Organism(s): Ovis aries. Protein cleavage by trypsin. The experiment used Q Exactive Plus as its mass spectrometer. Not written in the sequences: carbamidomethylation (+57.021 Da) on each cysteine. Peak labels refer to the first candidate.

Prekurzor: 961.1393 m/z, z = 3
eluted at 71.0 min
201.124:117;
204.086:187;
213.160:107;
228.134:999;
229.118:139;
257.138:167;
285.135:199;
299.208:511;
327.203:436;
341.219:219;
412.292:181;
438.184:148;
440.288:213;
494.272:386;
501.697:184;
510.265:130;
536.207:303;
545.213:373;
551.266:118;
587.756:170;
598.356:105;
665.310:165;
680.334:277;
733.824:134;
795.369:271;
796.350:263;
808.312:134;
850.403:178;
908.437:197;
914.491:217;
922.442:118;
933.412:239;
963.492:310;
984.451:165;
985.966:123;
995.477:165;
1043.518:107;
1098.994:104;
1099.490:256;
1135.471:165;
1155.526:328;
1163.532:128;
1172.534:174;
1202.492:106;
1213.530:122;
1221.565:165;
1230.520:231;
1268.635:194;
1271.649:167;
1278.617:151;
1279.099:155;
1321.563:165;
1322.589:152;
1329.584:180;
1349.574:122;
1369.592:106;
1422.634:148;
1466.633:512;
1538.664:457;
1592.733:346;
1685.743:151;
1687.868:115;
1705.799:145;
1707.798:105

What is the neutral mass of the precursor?
Multiplying (m/z − 1.00728) by 3 gives a neutral mass of 2880.396 Da.

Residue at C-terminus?
Lysine, written K.

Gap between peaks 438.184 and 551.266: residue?
With a residue mass of 113.084, leucine or isoleucine (L/I) matches the gap of 113.082.

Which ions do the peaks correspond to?
y3: 438.18
y4: 551.27
y5: 665.31
y6: 796.35
y7: 933.41
y9: 1135.47
y11: 1321.56
y12: 1422.63
y14: 1592.73
y15: 1705.80
y18++: 985.97
y22++: 1221.57
b3: 228.13
b4: 327.20
b5: 440.29
y20-NH3++: 1098.99
a4: 299.21
a5: 412.29
GAVI internal: 341.22
y20-NH3++ isotope: 1099.49

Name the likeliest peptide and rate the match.
1) VGAVIVEQDGAHLGLTSVSDHMNLCMK (confidence 99%)

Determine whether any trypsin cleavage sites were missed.
None were missed.

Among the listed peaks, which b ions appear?
b3, b4 and b5.

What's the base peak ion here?
The identity of the m/z 228.134 peak is b3: the first 3 residues (VGA), charge 1+.